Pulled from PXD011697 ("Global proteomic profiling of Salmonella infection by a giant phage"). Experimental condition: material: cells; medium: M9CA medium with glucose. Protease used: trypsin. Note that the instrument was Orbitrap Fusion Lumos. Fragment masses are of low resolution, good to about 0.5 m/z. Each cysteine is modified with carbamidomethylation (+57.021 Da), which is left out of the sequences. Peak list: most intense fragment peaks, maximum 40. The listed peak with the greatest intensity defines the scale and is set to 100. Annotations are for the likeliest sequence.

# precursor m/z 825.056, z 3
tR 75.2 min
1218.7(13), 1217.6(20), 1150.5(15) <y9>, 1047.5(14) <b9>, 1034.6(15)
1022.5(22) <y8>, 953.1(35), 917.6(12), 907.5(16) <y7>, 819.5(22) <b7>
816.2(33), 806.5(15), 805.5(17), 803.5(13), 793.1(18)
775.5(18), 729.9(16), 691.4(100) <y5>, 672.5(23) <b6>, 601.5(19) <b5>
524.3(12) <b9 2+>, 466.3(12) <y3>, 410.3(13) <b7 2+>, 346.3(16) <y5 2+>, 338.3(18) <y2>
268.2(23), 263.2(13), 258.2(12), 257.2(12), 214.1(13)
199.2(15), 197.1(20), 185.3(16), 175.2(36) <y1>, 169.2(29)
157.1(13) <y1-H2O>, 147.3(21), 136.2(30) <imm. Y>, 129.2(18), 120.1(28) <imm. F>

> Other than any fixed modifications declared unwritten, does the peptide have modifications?
Yes, namely oxidation on M7.

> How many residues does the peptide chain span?
20 amino acid residues.

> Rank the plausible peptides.
TRFPVAM(ox)IDEFQDTDPQQYR
Posterior probability: 99%

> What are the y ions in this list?
y1, y2, y3, y5, y7, y8 and y9.